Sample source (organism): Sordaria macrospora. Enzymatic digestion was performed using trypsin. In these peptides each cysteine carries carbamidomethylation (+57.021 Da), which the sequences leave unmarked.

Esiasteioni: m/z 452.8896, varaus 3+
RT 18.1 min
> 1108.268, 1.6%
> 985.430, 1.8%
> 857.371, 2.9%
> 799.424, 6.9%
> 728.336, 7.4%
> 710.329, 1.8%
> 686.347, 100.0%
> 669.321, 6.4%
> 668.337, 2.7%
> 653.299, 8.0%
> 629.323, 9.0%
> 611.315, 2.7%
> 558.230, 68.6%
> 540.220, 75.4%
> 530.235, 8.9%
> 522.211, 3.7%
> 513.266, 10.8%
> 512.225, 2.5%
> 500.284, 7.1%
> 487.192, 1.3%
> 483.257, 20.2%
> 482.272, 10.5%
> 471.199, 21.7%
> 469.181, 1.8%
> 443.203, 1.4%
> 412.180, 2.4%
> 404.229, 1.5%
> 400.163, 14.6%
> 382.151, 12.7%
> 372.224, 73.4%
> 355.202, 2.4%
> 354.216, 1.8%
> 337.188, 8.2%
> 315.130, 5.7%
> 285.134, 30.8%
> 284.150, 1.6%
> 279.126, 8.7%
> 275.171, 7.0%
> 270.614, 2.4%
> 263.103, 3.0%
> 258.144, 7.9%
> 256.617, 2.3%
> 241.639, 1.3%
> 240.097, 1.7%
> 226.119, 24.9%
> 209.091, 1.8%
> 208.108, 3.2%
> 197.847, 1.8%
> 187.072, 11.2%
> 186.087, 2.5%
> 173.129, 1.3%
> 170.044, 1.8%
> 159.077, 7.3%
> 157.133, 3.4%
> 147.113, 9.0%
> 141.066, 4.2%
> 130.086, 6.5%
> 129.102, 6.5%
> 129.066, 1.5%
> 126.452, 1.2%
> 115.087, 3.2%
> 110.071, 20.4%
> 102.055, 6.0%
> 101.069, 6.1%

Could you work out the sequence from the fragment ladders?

With m/z 452.8896 and charge 3+, the precursor has a neutral mass of 1355.647 Da.

In the y series, reading runs from the C-terminus and begins at water plus a proton (19.018):
y1 147.113: +128.095 = K
y2 275.171: +128.058 = Q
y3 372.224: +97.053 = P
y4 500.284: +128.060 = Q
y5 629.323: +129.039 = E
y6 686.347: +57.024 = G
y7 799.424: +113.077 = L/I
Difference between MH+ and the last y ion: 557.23 = residues not identified by this step

b series, N-terminal residue first, counted from a proton (1.007):
b2 285.134: +284.127 = perhaps F + H (order unknown)
b3 400.163: +115.029 = D
b4 471.199: +71.036 = A
b5 558.230: +87.031 = S
b7 728.336: +170.106 = perhaps A + V, or G + L/I (order unknown)
b8 857.371: +129.035 = E
b9 985.430: +128.059 = Q
Subtract the last b ion from the whole peptide (MH+, less water): 353.21 = residues not identified by this step

Sequence with mass gaps: (284.127 Da)DASLGEQPQK. L is written for L/I.

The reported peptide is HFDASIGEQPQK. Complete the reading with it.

The gap of 284.127 is HF, calculated 284.127.
The peptide's calculated mass is 1355.647 Da.

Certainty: 99%
Ions assigned: {"686.347": "y6", "540.220": "b5-H2O", "372.224": "y3", "558.230": "b5", "285.134": "b2", "226.119": "int QP", "471.199": "b4", "110.071": "imm H", "483.257": "y4-NH3", "400.163": "b3", "382.151": "b3-H2O", "187.072": "int DA", "482.272": "y4-H2O", "629.323": "y5", "147.113": "y1", "530.235": "a5", "653.299": "b6-H2O", "258.144": "y2-NH3", "728.336": "b7", "159.077": "int AS", "500.284": "y4", "275.171": "y2", "799.424": "y7", "130.086": "y1-NH3", "129.102": "y1-H2O", "669.321": "y6-NH3", "101.069": "imm Q", "102.055": "imm E", "315.130": "int GEQ", "141.066": "int AS-H2O", "263.103": "int FD", "857.371": "b8", "611.315": "y5-H2O", "668.337": "y6-H2O", "355.202": "y3-NH3", "412.180": "int GEQP", "270.614": "b5-H2O++", "710.329": "b7-H2O", "985.430": "b9", "443.203": "a4"}